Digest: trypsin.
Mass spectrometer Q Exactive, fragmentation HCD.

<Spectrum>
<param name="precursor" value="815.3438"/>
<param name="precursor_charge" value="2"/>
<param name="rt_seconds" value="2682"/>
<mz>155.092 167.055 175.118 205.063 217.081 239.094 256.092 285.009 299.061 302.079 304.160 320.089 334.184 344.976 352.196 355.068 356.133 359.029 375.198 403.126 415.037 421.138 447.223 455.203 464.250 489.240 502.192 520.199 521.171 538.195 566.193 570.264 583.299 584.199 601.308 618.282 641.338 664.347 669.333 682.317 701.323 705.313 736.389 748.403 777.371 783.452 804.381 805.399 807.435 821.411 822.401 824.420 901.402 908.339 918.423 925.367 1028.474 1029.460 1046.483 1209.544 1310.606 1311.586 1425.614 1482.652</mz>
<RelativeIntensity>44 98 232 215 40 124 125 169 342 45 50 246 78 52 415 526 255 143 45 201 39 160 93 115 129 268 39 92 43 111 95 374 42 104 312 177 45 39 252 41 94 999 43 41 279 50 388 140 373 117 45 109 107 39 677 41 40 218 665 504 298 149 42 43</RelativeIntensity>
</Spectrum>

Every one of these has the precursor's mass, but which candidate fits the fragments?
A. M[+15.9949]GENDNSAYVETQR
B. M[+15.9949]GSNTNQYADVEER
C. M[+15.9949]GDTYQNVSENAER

Answer: C

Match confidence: 99%
Labelled peaks:
y1: 175.118
y2: 304.160
y3: 375.198
y4: 489.240
y5: 618.282
y6: 705.313
y7: 804.381
y8: 918.423
y9: 1046.483
y10: 1209.544
y12: 1425.614
y13: 1482.652
b2: 205.063
b3: 320.089
b4: 421.138
b5: 584.199
b8: 925.367
y8-17: 901.402
y9-18: 1028.474
y9-17: 1029.460
b3-64: 256.092
b3-18: 302.079
b4-18: 403.126
b5-64: 520.199
b5-18: 566.193
b8-17: 908.339
DT internal: 217.081